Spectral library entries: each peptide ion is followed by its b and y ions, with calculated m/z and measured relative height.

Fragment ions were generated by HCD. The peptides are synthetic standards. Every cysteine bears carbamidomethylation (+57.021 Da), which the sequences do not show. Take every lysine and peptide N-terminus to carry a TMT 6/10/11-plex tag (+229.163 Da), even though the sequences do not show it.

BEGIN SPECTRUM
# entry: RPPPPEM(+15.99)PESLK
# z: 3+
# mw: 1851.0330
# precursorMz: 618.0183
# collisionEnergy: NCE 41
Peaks
242.166,0.04 = b2^2
290.692,0.13 = b3^2
339.218,0.61 = b4^2
376.276,0.92 = y1
386.271,0.54 = b1
387.745,0.25 = b5^2
401.747,0.18 = y5^2
452.266,1.00 = b6^2
483.324,0.03 = b2
489.360,0.33 = y2
525.784,0.09 = b7^2
576.392,0.85 = y3
636.839,0.06 = y9^2
705.434,0.35 = y4
802.487,0.63 = y5
903.525,0.29 = b6
1050.560,0.04 = b7
END SPECTRUM

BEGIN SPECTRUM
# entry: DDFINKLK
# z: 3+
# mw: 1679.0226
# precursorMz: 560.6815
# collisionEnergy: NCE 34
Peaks
345.197,0.26 = b1
376.276,0.37 = y1
423.812,0.12 = y3^2
460.224,0.67 = b2
480.834,0.22 = y4^2
489.360,0.18 = y2
596.342,0.30 = b6^2
607.292,0.11 = b3
610.910,1.00 = y6^2
652.884,0.24 = b7^2
668.424,0.42 = y7^2
720.377,0.08 = b4
834.419,0.04 = b5
END SPECTRUM

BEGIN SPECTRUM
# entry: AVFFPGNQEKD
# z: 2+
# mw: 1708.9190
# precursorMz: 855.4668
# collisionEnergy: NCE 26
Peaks
301.207,0.15 = b1
400.276,0.29 = b2
491.303,0.12 = y2
508.764,0.05 = y7^2
547.344,0.37 = b3
582.298,0.04 = y8^2
620.345,0.04 = y3
694.413,0.66 = b4
705.367,0.02 = y10^2
748.404,0.03 = y4
788.948,0.41 = b10^2
791.465,0.01 = b5
848.487,0.07 = b6
919.468,0.08 = y6
962.530,0.04 = b7
1016.521,1.00 = y7
1090.588,0.04 = b8
1163.589,0.27 = y8
1219.631,0.08 = b9
1310.658,0.30 = y9
1409.726,0.15 = y10
END SPECTRUM

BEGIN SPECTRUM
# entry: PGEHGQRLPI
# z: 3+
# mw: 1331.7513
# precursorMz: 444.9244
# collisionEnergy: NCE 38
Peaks
132.102,0.06 = y1
229.155,0.35 = y2
325.677,0.22 = b4^2
354.187,0.06 = b5^2
384.244,0.27 = b2
410.743,0.10 = y7^2
418.217,0.11 = b6^2
475.264,0.04 = y8^2
496.267,0.40 = b7^2
498.340,0.06 = y4
513.287,1.00 = b3
552.809,0.07 = b8^2
626.398,0.12 = y5
650.346,0.04 = b4
683.420,0.77 = y6
707.367,0.04 = b5
820.479,0.08 = y7
1006.543,0.04 = y9
END SPECTRUM

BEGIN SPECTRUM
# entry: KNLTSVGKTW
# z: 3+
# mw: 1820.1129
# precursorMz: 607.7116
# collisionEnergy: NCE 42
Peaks
205.097,0.17 = y1
294.218,0.31 = b1^2
306.145,0.20 = y2
351.239,1.00 = b2^2
407.781,0.59 = b3^2
458.305,0.73 = b4^2
501.821,0.77 = b5^2
551.355,0.18 = b6^2
579.866,0.21 = b7^2
587.428,0.28 = b1
663.403,0.15 = y3
701.471,0.27 = b2
720.424,0.68 = y4
758.495,0.08 = b8^2
814.555,0.14 = b3
819.493,0.21 = y5
906.525,0.26 = y6
915.603,0.14 = b4
1002.635,0.16 = b5
1007.572,0.17 = y7
1101.703,0.07 = b6
1120.656,0.03 = y8
1158.725,0.12 = b7
1234.699,0.07 = y9
END SPECTRUM

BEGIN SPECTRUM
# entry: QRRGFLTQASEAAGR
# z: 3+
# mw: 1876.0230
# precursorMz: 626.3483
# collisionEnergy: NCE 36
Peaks
120.081,0.06 = F immonium
175.119,0.82 = y1
303.178,0.08 = y3
335.719,0.16 = b3^2
358.229,0.07 = b1
364.230,0.07 = b4^2
374.215,0.63 = y4
503.257,0.10 = y5
514.330,0.11 = b2
544.830,0.07 = b7^2
590.289,0.34 = y6
608.859,0.20 = b8^2
644.378,0.13 = b9^2
661.326,0.55 = y7
682.357,0.16 = y13^2
687.894,0.16 = b10^2
752.415,1.00 = b11^2
787.934,0.41 = b12^2
789.385,0.18 = y8
823.452,0.31 = b13^2
851.963,0.69 = b14^2
890.433,0.24 = y9
1207.607,0.08 = y12
END SPECTRUM